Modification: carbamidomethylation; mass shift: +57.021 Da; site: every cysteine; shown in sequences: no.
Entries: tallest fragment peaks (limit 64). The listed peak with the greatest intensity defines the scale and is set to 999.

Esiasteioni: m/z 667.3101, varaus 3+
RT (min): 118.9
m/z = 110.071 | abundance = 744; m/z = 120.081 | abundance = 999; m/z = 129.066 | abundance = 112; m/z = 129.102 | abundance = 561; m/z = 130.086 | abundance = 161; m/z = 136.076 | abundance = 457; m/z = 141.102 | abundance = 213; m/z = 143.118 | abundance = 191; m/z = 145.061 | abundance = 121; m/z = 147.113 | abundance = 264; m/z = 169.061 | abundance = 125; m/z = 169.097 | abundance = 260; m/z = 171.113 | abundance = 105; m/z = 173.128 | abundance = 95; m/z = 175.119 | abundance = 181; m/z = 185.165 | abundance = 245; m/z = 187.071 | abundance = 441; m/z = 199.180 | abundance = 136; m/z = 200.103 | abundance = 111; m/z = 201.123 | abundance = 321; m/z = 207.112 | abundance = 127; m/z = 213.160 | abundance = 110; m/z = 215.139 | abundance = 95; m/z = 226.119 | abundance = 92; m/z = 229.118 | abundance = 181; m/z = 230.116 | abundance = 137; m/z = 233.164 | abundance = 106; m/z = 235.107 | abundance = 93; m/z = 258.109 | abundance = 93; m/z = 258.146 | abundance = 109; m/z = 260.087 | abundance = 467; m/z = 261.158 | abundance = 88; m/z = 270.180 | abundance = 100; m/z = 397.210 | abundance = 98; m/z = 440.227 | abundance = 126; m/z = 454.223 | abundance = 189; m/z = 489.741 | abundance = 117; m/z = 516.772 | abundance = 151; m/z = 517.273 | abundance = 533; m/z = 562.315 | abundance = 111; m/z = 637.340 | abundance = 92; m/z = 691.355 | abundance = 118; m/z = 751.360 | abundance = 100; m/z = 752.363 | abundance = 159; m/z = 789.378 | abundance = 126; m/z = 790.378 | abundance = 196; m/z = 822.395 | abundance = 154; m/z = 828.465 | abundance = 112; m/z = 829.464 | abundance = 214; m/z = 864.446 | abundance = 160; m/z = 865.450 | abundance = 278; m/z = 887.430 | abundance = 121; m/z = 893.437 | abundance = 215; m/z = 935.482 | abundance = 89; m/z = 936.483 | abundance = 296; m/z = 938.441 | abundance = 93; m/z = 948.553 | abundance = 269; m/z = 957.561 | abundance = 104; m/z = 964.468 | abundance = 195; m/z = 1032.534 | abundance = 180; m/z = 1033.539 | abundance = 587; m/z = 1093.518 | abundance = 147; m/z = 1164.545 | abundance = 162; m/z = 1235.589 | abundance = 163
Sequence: SGDLYTQAAEAAMEAMKGR
Estimated confidence: very high, 99%
Calculated mass: 1998.9139 Da | Mass error: -2.7 ppm | Explained intensity: 19% | Bond coverage: 11 of 18 | Organism: Mus musculus | Measured neutral mass: 1998.908 Da
Labelled peaks:
m/z = 110.071 | abundance = 744 | label = ?; m/z = 120.081 | abundance = 999 | label = ?; m/z = 129.066 | abundance = 112 | label = ?; m/z = 129.102 | abundance = 561 | label = ?; m/z = 130.086 | abundance = 161 | label = ?; m/z = 136.076 | abundance = 457 | label = Y immonium; m/z = 141.102 | abundance = 213 | label = ?; m/z = 143.118 | abundance = 191 | label = ?; m/z = 145.061 | abundance = 121 | label = b2; m/z = 147.113 | abundance = 264 | label = ?; m/z = 169.061 | abundance = 125 | label = ?; m/z = 169.097 | abundance = 260 | label = ?; m/z = 171.113 | abundance = 105 | label = ?; m/z = 173.128 | abundance = 95 | label = ?; m/z = 175.119 | abundance = 181 | label = y1; m/z = 185.165 | abundance = 245 | label = ?; m/z = 187.071 | abundance = 441 | label = ?; m/z = 199.180 | abundance = 136 | label = ?; m/z = 200.103 | abundance = 111 | label = ?; m/z = 201.123 | abundance = 321 | label = ?; m/z = 207.112 | abundance = 127 | label = ?; m/z = 213.160 | abundance = 110 | label = ?; m/z = 215.139 | abundance = 95 | label = ?; m/z = 226.119 | abundance = 92 | label = ?; m/z = 229.118 | abundance = 181 | label = ?; m/z = 230.116 | abundance = 137 | label = ?; m/z = 233.164 | abundance = 106 | label = ?; m/z = 235.107 | abundance = 93 | label = ?; m/z = 258.109 | abundance = 93 | label = ?; m/z = 258.146 | abundance = 109 | label = ?; m/z = 260.087 | abundance = 467 | label = b3; m/z = 261.158 | abundance = 88 | label = ?; m/z = 270.180 | abundance = 100 | label = ?; m/z = 397.210 | abundance = 98 | label = ?; m/z = 440.227 | abundance = 126 | label = ?; m/z = 454.223 | abundance = 189 | label = ?; m/z = 489.741 | abundance = 117 | label = ?; m/z = 516.772 | abundance = 151 | label = ?; m/z = 517.273 | abundance = 533 | label = ?; m/z = 562.315 | abundance = 111 | label = y5; m/z = 637.340 | abundance = 92 | label = ?; m/z = 691.355 | abundance = 118 | label = y6; m/z = 751.360 | abundance = 100 | label = ?; m/z = 752.363 | abundance = 159 | label = ?; m/z = 789.378 | abundance = 126 | label = ?; m/z = 790.378 | abundance = 196 | label = ?; m/z = 822.395 | abundance = 154 | label = y7; m/z = 828.465 | abundance = 112 | label = ?; m/z = 829.464 | abundance = 214 | label = ?; m/z = 864.446 | abundance = 160 | label = ?; m/z = 865.450 | abundance = 278 | label = ?; m/z = 887.430 | abundance = 121 | label = ?; m/z = 893.437 | abundance = 215 | label = y8; m/z = 935.482 | abundance = 89 | label = ?; m/z = 936.483 | abundance = 296 | label = ?; m/z = 938.441 | abundance = 93 | label = ?; m/z = 948.553 | abundance = 269 | label = ?; m/z = 957.561 | abundance = 104 | label = ?; m/z = 964.468 | abundance = 195 | label = y9; m/z = 1032.534 | abundance = 180 | label = ?; m/z = 1033.539 | abundance = 587 | label = ?; m/z = 1093.518 | abundance = 147 | label = y10; m/z = 1164.545 | abundance = 162 | label = y11; m/z = 1235.589 | abundance = 163 | label = y12

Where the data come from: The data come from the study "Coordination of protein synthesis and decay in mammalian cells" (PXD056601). Sample origin: Mus musculus. The proteins underwent trypsin digestion. Instrument: Orbitrap Exploris 480, HCD.